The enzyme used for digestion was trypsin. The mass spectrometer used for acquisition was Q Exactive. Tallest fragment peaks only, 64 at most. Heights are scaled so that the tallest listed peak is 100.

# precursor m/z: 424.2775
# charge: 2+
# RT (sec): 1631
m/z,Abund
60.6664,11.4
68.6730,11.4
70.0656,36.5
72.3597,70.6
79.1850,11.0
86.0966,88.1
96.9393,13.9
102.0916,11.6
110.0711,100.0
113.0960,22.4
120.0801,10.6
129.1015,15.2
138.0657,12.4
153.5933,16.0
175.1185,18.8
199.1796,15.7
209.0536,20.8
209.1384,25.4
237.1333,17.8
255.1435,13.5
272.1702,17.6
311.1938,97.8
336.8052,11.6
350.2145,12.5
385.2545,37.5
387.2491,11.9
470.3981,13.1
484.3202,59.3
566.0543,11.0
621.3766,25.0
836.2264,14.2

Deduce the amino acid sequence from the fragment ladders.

The precursor has m/z 424.2775 and charge 2+, which gives a neutral mass of 846.540 Da.

y ladder, read from the C-terminal end, beginning with water plus a proton (19.018):
y1 175.1185: +156.1007 = R
y2 272.1702: +97.0517 = P
y3 385.2545: +113.0843 = L/I
y4 484.3202: +99.0657 = V
y5 621.3766: +137.0564 = H
MH+ - last y ion: 226.17 = a mass that would fit L/I + L/I

These steps get as far as [226.17]HVLPR, leaving the gaps open. Mass does not tell L from I, so L stands for either.

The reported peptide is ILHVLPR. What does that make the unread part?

IL accounts for the 226.17 gap (calc. 226.168).
Whole peptide: calculated 846.544 Da, measured 846.540.

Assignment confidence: near certain, 99%
What each peak is:
mz,ion
70.0656,immonium P
86.0966,immonium L/I
110.0711,immonium H
175.1185,y1
199.1796,a2
209.1384,int(HV-28)
237.1333,int(HV)
255.1435,y2-17
272.1702,y2
311.1938,y5^2
350.2145,int(LHV)
385.2545,y3
484.3202,y4
621.3766,y5